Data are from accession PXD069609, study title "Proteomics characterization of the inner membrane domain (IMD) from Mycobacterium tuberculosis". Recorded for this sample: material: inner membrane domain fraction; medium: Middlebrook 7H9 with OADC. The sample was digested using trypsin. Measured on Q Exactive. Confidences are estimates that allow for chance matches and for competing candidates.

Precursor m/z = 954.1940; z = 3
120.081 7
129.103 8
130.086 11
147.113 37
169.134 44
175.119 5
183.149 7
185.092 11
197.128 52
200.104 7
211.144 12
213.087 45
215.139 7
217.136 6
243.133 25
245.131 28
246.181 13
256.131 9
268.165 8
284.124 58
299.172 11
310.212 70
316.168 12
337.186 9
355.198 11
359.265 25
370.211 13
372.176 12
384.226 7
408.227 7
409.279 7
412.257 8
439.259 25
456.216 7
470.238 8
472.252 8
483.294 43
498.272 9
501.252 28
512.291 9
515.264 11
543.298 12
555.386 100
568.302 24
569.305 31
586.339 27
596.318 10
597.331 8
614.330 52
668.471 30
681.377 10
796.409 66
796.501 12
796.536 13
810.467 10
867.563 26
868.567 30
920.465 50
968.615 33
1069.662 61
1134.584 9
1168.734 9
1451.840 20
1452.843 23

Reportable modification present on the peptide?
No.

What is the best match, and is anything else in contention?
LMAAAGVPVLEELDPDAVTTAQLPVLVK (confidence 0.99)

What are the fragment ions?
  129.10 y(1)-H2O
  130.09 y(1)-NH3
  147.11 y(1)
  200.10 internal AAG
  217.14 a(2)
  245.13 b(2)
  246.18 y(2)
  284.12 internal PDA
  299.17 internal AAGV
  310.21 internal PVL
  316.17 b(3)
  359.27 y(3)
  372.18 internal LEE
  409.28 internal VPVL
  439.26 internal PVLE
  515.26 b(6)
  555.39 y(5)
  568.30 internal PVLEE
  586.34 a(7)
  596.32 b(7)-H2O
  614.33 b(7)
  668.47 y(6)
  681.38 internal PVLEEL
  796.54 y(7)
  867.56 y(8)
  968.62 y(9)
  1069.66 y(10)
  1168.73 y(11)
  1451.84 y(14)
  1452.84 y(14) M+1

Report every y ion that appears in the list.
y1, y2, y3, y5, y6, y7, y8, y9, y10, y11 and y14.

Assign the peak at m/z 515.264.
The peak at m/z 515.264 is b(6): the first 6 residues (LMAAAG), charge 1+.